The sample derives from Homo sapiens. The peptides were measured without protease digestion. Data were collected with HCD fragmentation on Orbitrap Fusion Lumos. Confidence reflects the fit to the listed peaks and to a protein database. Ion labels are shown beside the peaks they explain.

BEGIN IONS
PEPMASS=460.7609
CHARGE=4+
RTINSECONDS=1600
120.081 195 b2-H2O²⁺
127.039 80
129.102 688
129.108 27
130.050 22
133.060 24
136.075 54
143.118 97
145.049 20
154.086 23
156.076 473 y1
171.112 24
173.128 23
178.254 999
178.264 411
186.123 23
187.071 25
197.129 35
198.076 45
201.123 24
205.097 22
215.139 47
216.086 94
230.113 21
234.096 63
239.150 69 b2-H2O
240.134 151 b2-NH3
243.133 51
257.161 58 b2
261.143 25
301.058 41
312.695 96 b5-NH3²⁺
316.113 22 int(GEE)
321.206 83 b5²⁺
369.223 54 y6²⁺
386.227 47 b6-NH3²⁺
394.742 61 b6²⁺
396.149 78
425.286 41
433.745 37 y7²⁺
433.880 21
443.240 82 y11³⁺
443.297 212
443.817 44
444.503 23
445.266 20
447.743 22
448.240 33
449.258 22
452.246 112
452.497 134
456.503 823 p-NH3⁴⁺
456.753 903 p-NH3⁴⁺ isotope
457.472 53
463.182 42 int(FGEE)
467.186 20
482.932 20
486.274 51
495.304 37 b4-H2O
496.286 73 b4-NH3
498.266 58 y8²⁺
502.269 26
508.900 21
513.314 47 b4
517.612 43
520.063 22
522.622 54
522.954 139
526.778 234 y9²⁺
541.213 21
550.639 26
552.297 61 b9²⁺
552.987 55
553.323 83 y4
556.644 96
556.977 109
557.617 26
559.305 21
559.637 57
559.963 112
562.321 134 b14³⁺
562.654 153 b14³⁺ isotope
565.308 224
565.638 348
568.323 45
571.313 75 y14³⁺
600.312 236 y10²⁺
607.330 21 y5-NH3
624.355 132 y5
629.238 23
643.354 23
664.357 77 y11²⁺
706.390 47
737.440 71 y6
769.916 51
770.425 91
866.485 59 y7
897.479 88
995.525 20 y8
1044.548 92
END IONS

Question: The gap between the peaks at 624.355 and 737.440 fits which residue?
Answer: The step is 113.085; leucine or isoleucine (L/I) has residue mass 113.084 and matches it.

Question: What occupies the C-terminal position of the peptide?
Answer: Histidine (H).

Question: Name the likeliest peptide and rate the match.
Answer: KQQKKFGEEIARLQH
Estimated confidence: 99%
Lower-ranked matches: none found

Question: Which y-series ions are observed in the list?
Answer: y1, y4, y5, y6, y7, y8, y9, y10, y11 and y14.

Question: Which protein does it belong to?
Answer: Programmed cell death 6-interacting protein (PDCD6IP, Q8WUM4), residues 265 to 279.

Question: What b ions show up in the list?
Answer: b2, b4, b5, b6, b9 and b14.